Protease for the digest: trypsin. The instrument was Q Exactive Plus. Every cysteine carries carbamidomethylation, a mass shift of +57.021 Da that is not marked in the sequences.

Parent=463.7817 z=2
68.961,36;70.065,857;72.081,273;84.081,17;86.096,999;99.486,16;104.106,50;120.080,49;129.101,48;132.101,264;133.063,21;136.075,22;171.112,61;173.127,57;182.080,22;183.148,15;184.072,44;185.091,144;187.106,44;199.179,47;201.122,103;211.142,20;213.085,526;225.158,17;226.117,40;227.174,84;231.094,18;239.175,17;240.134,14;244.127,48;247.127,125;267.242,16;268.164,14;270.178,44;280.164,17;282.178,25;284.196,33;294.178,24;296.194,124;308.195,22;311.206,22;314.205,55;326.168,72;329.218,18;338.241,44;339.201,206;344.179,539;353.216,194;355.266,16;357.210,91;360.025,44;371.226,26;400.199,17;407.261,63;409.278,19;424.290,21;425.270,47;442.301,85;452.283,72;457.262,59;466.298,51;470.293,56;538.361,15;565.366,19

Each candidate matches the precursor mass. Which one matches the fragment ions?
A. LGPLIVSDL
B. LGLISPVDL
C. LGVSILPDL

LGVSILPDL (C).

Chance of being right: 99%
What each peak is: immonium P at 70.065, immonium V at 72.081, immonium L/I at 86.096, y1 at 132.101, b2 at 171.112, internal-SI-CO at 173.127, internal-LP-CO at 183.148, internal-PD-CO at 185.091, internal-VS at 187.106, internal-IL-CO at 199.179, internal-SI at 201.122, internal-LP at 211.142, internal-PD at 213.085, internal-GVS-H2O at 226.117, internal-IL at 227.174, internal-GVS at 244.127, y2 at 247.127, b3 at 270.178, internal-SIL-H2O at 296.194, internal-SIL at 314.205, y3-H2O at 326.168, a4 at 329.218, b4-H2O at 339.201, y3 at 344.179, b4 at 357.210, a5 at 442.301, b5-H2O at 452.283, y4 at 457.262, b5 at 470.293, b6-H2O at 565.366